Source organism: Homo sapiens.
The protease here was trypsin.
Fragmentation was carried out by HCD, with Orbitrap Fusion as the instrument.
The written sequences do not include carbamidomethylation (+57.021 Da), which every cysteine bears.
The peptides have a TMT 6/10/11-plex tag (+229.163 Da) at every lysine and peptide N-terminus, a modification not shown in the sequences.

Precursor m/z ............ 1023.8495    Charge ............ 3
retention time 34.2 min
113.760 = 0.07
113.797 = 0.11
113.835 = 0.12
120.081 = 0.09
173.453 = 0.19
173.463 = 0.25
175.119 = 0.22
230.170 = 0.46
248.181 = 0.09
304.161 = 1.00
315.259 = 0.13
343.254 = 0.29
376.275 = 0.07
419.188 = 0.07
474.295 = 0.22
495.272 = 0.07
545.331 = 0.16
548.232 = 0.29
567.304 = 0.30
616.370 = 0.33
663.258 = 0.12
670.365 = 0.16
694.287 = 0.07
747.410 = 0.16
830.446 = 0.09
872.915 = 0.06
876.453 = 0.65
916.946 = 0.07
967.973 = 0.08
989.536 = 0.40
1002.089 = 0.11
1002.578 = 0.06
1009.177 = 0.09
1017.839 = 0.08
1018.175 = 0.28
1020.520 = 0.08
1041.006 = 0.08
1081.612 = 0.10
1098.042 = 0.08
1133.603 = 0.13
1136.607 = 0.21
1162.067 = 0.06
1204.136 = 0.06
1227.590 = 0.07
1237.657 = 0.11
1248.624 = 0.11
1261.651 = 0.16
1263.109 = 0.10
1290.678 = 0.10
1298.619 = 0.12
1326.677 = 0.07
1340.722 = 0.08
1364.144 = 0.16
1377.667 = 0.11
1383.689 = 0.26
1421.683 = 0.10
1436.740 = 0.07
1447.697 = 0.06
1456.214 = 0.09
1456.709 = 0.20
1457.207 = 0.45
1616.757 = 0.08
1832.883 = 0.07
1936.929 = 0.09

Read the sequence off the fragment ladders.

A precursor at m/z 1023.8495 with charge 3+ means a neutral mass of 3068.527 Da.

With water plus a proton (19.018) as the starting point, the y ladder from the C-terminus reads:
y1 175.119: +156.101 = R
y2 304.161: +129.042 = E
y3 419.188: +115.027 = D
y4 548.232: +129.044 = E
y5 663.258: +115.026 = D
y6 1020.520: +357.262 = K(+229.16)
y7 1133.603: +113.083 = L/I
y8 1248.624: +115.021 = D
y9 1377.667: +129.043 = E
y? 1832.883: +455.216 = unidentified residues
From the last y ion up to MH+: 1236.65 = unidentified residues

b ladder (N-terminus first), start = proton (1.007):
b1 343.254: +342.247 = L/I with the terminal +229.16
b2 474.295: +131.041 = M
b3 545.331: +71.036 = A
b4 616.370: +71.039 = A
b5 747.410: +131.040 = M
b6 876.453: +129.043 = E
b7 989.536: +113.083 = L/I
b8 1136.607: +147.071 = F
b9 1237.657: +101.050 = T
b11 1436.740: +199.083 = perhaps A + Q (order unknown)
b? 1936.929: +500.189 = unidentified residues

Given the precursor mass, the b ion at 1436.740 and the y ion at 1377.667 break bonds that are 256.13 apart: a gap consistent with Q + Q

That gives LMAAMELFT[gap 199.083][gap 256.13]EDLKDEDER; these steps do not settle the rest. Read L as L or I.

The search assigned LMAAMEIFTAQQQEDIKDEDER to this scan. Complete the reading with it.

Gap 199.083 -> AQ (199.096)
Gap 256.13 -> QQ (256.117)
Total: 3068.520 Da calculated, 3068.527 Da from the precursor.

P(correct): 0.99
Matched peaks:
F immonium	120.081
y1	175.119
whole tag	230.170
y2	304.161
a1	315.259
b1	343.254
y3	419.188
b2	474.295
b3	545.331
y4	548.232
y7^2+	567.304
b4	616.370
y5	663.258
b5	747.410
y12-17^2+	872.915
b6	876.453
y13^2+	916.946
b7	989.536
precursor-18^3+	1017.839
precursor-17^3+	1018.175
y6	1020.520
y15^2+	1041.006
y7	1133.603
b8	1136.607
y17^2+	1162.067
b17^2+	1204.136
y18^2+	1227.590
b9	1237.657
y8	1248.624
b18^2+	1261.651
y19^2+	1263.109
b10-18	1290.678
y20^2+	1298.619
y21^2+	1364.144
y9	1377.667
b20^2+	1383.689
b11	1436.740
y11-17	1616.757
y13	1832.883
b15	1936.929